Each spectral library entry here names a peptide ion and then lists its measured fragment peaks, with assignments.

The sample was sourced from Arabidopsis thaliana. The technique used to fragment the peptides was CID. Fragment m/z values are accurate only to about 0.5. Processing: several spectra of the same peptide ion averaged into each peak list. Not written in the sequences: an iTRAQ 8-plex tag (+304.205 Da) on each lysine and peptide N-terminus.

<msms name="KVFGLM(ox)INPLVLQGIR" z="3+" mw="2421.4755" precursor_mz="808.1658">
<mass_to_charge>418.89 451.38 492.51 520.61 577.29 586.39 618.83 637.54 651.05 653.12 685.47 707.31 708.12 732.46 746.45 749.76 752.66 763.33 764.66 765.66 772.06 773.24 780.96 781.60 786.99 787.73 794.56 795.42 798.81 829.95 847.68 859.72 895.59 896.56 897.73 904.48 919.30 927.61 943.80 964.95 975.36 988.66 992.80 993.64 994.60 1002.18 1008.97 1009.69 1010.71 1027.77 1048.41 1058.73 1059.86 1060.84 1091.93 1100.65 1101.83 1103.38 1122.54 1123.64 1129.80 1131.99 1139.86 1190.94</mass_to_charge>
<height>91 96 70 58 126 82 116 48 385 50 51 158 88 193 62 69 56 54 289 85 79 54 95 116 999 266 111 65 58 47 51 64 217 137 58 50 116 56 58 54 103 82 55 62 121 54 55 161 63 56 54 125 123 65 57 52 61 65 100 64 73 79 79 63</height>
<ion>"b2^2+" "" "" "" "b5^2+" "y5" "" "" "b6^2+" "" "y6" "b7^2+" "" "" "" "" "" "" "b8^2+" "" "" "" "" "y7-NH3" "" "" "" "" "" "" "" "" "y8" "y8 iso1" "" "" "b11^2+" "" "" "" "" "" "" "" "" "" "" "y9" "y9 iso1" "" "" "" "" "" "" "" "" "" "y10" "y10 iso1" "" "" "" ""</ion>
</msms>
Certainty: confident, 99%

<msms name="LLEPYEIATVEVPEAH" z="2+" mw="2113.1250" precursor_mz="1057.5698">
<mass_to_charge>418.39 434.41 453.31 454.27 531.38 552.48 658.81 659.55 660.57 661.42 663.39 681.45 708.30 708.99 762.55 772.52 773.52 869.75 870.66 887.57 888.61 952.52 959.59 977.69 983.94 1004.80 1012.49 1013.52 1022.53 1024.63 1034.69 1038.48 1039.45 1040.48 1041.78 1048.43 1162.74 1163.73 1233.65 1234.70 1316.61 1334.84 1335.84 1415.75 1416.75 1417.78 1433.85 1434.87 1454.93 1455.80 1562.85 1563.87 1583.80 1584.83 1661.16 1662.03 1663.02 1663.99 1696.97 1697.84 1810.04 1811.08 1959.43 1960.59</mass_to_charge>
<height>98 33 226 37 48 77 32 35 187 54 42 82 57 59 30 999 267 35 33 193 75 31 65 37 33 33 73 33 70 53 57 85 93 156 40 67 68 48 61 46 64 39 32 135 125 31 66 42 144 121 138 116 43 38 50 364 233 88 79 38 56 56 43 40</height>
<ion>"b1" "" "y4" "y4 iso1" "b2" "y5" "" "" "b3" "b3 iso1" "y6-H2O" "y6" "" "" "y7-H2O" "" "" "" "" "" "" "y9" "" "" "" "" "" "" "" "" "" "" "" "" "" "" "b7" "b7 iso1" "" "" "" "b9" "b9 iso1" "" "" "" "b10" "b10 iso1" "y13" "y13 iso1" "b11" "b11 iso1" "y14" "y14 iso1" "" "b12" "b12 iso1" "" "y15" "y15 iso1" "" "" "" ""</ion>
</msms>
Certainty: confident, 99%

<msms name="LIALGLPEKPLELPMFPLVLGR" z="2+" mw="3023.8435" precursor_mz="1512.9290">
<mass_to_charge>531.25 602.47 654.42 655.59 715.38 716.47 772.53 773.45 857.49 858.61 885.01 885.65 886.63 887.64 1029.62 1030.60 1031.55 1071.13 1111.58 1112.83 1142.48 1143.63 1144.59 1145.69 1200.57 1224.43 1248.03 1272.34 1304.86 1325.90 1337.61 1344.24 1352.02 1353.74 1401.49 1403.70 1404.64 1405.58 1431.12 1481.31 1481.93 1482.92 1483.95 1484.96 1543.96 1544.96 1743.86 1755.21 1771.70 1883.28 1884.31 1885.26 1905.01 1914.19 1915.33 1916.27 1917.50 1918.56 1922.06 1923.11 1924.33 1997.13 1998.05 1998.98</mass_to_charge>
<height>269 254 190 86 436 120 862 293 252 78 234 738 324 81 828 420 96 101 295 101 666 355 141 91 81 77 116 110 94 74 81 107 109 86 118 333 999 153 95 89 872 582 305 102 205 249 88 128 108 380 355 170 115 386 309 176 180 81 171 167 126 377 274 231</height>
<ion>"" "b3" "y6" "y6 iso1" "b4" "b4 iso1" "b5" "b5 iso1" "" "" "" "b6" "b6 iso1" "" "y9" "y9 iso1" "" "y16^2+" "" "" "" "" "" "" "" "" "y20^2+" "" "" "" "" "" "" "" "" "" "" "" "" "" "y13" "y13 iso1" "" "" "b9" "" "" "" "" "b12" "b12 iso1" "" "" "y14" "y14 iso1" "" "" "" "" "" "" "" "" ""</ion>
</msms>
Certainty: confident, 99%